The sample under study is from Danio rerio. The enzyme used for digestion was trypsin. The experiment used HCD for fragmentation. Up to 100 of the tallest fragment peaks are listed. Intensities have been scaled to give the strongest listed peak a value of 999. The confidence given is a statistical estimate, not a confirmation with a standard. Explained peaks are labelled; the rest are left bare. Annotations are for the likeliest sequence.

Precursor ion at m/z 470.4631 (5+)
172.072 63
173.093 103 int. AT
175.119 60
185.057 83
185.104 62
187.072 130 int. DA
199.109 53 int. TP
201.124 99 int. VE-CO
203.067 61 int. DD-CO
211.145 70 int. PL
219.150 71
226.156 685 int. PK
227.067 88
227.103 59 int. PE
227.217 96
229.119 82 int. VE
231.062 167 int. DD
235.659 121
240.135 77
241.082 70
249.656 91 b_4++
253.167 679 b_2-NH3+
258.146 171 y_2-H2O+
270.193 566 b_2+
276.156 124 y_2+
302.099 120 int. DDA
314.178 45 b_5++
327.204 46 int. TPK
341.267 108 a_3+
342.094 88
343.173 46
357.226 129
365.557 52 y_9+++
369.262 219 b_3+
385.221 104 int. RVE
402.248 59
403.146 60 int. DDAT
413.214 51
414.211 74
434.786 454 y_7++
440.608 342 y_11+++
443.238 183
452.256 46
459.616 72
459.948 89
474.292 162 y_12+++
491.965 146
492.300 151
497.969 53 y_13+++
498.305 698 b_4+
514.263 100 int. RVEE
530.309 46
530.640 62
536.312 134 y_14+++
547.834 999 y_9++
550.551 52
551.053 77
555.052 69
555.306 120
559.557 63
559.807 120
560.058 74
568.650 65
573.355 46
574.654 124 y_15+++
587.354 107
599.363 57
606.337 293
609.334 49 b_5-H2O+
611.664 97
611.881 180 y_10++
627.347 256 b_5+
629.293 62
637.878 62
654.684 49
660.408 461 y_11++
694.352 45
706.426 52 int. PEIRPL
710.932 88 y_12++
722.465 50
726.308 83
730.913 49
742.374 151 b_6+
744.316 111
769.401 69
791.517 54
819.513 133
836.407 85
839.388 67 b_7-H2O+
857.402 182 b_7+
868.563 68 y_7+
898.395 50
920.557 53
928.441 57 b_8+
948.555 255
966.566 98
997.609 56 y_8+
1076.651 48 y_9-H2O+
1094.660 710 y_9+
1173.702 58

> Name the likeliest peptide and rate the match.
IRVEEDDATPKPEIRPLIEK
Confidence in the match: 0.99

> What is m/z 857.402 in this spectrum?
It is b_7+ at m/z 857.402: the first 7 residues (IRVEEDD), charge 1+.

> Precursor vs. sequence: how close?
The calculated m/z equals 470.4622; accordingly, the error equals +1.9 ppm.

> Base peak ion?
That peak, m/z 547.834, is y_9++: the last 9 residues (PEIRPLIEK), charge 2+.